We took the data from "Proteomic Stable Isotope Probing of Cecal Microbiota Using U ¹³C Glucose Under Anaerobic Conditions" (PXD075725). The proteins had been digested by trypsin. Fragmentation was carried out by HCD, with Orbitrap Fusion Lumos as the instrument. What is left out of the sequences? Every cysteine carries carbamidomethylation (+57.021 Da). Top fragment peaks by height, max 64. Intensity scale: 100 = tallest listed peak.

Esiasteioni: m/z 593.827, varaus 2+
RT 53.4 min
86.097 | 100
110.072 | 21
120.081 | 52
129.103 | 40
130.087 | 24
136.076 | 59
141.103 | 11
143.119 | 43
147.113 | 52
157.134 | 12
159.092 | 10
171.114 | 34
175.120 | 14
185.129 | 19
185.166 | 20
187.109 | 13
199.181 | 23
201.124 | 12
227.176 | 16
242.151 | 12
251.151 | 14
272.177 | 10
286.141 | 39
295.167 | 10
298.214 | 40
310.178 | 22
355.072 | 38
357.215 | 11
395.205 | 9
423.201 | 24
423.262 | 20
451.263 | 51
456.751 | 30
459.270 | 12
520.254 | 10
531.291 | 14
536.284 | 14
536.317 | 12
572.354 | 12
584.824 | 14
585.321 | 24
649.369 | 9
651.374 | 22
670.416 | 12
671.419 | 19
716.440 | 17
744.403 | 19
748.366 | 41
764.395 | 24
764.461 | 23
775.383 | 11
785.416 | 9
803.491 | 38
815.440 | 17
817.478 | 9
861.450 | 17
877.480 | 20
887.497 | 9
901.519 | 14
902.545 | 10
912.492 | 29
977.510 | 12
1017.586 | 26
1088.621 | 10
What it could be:
1) N(deam)GIHIIDLYK, probability 99%
Matched intensity: 54%
Backbone bonds with an ion: 8 of 9
Observed mass: 1185.639 Da
Residues the ladder does not order: G2-I3
What each peak is: 86.10 imm(L/I) | 110.07 imm(H) | 129.10 y1-18 | 130.09 y1-17 | 136.08 imm(Y) | 143.12 GI-28 internal | 147.11 y1 | 171.11 GI internal | 199.18 II-28 internal | 227.18 II internal | 251.15 IH internal | 286.14 b3 | 310.18 y2 | 395.21 a4 | 423.20 b4 | 423.26 y3 | 451.26 y7^2 | 536.28 b5 | 536.32 y9^2 | 584.82 p-18^2 | 585.32 p-17^2 | 649.37 b6 | 651.37 y5 | 764.40 b7 | 764.46 y6 | 877.48 b8 | 901.52 y7